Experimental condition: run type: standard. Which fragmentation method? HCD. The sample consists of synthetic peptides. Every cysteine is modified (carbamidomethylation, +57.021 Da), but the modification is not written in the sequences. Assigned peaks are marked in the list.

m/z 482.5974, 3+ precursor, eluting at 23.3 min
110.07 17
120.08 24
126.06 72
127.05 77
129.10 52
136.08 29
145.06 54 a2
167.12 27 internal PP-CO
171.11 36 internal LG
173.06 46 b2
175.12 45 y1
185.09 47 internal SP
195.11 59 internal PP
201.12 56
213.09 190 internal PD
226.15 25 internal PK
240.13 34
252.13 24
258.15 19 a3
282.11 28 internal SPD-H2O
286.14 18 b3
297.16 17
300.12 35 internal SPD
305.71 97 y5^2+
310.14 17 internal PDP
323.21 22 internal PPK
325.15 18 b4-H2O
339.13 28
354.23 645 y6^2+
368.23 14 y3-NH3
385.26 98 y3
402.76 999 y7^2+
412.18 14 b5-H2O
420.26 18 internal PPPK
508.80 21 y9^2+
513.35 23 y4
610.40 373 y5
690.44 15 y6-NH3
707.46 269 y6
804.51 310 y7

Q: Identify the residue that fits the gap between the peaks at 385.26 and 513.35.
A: Here the gap is 128.09, a match for lysine (K) with its residue mass of 128.09.

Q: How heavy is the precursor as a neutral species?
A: In daltons, 1444.770, from (m/z − 1.00728) × 3.

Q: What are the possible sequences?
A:
#1 GDLGSPDPPPKPLR [very high]

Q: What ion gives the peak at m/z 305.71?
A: Peak m/z 305.71 -> y5^2+: the last 5 residues (PKPLR), charge 2+.

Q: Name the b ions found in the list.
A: b2 and b3.

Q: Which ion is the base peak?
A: m/z 402.76 is assigned as y7^2+, that is, the last 7 residues (PPPKPLR), charge 2+.

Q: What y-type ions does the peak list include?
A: y1, y3, y4, y5, y6, y7 and y9.